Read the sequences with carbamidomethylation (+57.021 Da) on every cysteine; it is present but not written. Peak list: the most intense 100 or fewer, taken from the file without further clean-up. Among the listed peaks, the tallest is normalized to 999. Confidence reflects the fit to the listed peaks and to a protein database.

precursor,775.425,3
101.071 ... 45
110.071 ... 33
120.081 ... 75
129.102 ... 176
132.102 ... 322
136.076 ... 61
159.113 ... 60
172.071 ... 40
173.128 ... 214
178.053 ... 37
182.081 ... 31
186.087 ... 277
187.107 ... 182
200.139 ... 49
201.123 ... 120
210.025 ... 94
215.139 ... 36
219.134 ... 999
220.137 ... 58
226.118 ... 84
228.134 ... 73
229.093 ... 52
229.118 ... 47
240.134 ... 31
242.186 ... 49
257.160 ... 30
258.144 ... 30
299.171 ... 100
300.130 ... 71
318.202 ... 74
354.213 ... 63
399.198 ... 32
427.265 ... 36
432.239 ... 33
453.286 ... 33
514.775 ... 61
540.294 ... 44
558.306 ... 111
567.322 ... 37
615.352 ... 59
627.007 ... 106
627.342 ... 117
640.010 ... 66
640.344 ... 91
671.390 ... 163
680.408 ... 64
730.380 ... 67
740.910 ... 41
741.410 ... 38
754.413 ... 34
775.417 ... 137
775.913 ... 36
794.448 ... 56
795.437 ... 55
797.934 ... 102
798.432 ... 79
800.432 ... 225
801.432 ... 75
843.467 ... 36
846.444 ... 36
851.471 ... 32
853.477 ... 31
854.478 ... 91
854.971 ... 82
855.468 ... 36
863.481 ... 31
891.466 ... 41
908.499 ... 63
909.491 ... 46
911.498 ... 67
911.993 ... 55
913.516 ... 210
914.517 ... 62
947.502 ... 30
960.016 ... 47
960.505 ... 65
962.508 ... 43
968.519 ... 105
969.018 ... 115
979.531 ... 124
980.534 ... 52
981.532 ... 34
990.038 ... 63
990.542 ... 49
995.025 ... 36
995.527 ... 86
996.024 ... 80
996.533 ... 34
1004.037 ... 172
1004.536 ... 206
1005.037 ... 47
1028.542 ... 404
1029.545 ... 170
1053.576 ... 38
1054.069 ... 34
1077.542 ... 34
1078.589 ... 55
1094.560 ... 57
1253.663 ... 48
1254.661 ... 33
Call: ANIKMLEIDPQKVNINGGAVSL
Confidence: very high, 99%
Next best: none
Calculated mass: 2323.2570 Da
Explained intensity: 69%
Bond coverage: 17 of 21
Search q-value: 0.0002
Protein match: Acetyl-CoA acetyltransferase, mitochondrial (ACAT1, P24752)
Position in protein: 362-383
Observed mass: 2323.253 Da
Peaks accounted for:
ion	m/z
y2+	219.13
b9+	1028.54
y1+	132.10
b2+	186.09
b7+	800.43
b8+	913.52
b19++ isotope	1004.54
VS internal	187.11
b19++	1004.04
b9+ isotope	1029.55
b6+	671.39
y2-H2O+	201.12
b18++ isotope	969.02
b5+	558.31
b18++	968.52
b14++	797.93
b3+	299.17
b15++	854.48
b19-NH3++	995.53
PQ internal	226.12
b19-NH3++ isotope	996.02
b14++ isotope	798.43
b7+ isotope	801.43
y3+	318.20
NI internal	228.13
NGGA internal	300.13
b16++	911.50
PQKVNI internal	680.41
PQK internal	354.21
b8+ isotope	914.52
b9++	514.78
VS-CO internal	159.11
y2+ isotope	220.14
b16++ isotope	911.99
NGG internal	229.09
NI-CO internal	200.14
IK internal	242.19
b11+	1253.66
b19++ 2nd isotope	1005.04
ID internal	229.12
imm Q	101.07
b5-H2O+	540.29
b13++	740.91
NG internal	172.07
b20++	1053.58
b13++ isotope	741.41
PQKVN internal	567.32
b19-H2O++	995.03
b4+	427.27
y15-NH3++	754.41
b20++ isotope	1054.07
b19-NH3++ 2nd isotope	996.53
b11+ isotope	1254.66
NING internal	399.20
AVS-H2O internal	240.13
QK internal	257.16
AVS internal	258.14

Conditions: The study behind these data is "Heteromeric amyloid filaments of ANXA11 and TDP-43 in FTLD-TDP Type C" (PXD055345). Species sampled: Homo sapiens. The sample: material: prefrontal cortex, sarkosyl-insoluble filament extract; clinical group: FTLD-TDP type C; extract: sarkosyl-insoluble, chymotrypsin digest; fraction: 2. Proteolytic enzyme: chymotrypsin. Spectra were acquired by HCD fragmentation; the instrument was Q Exactive Plus.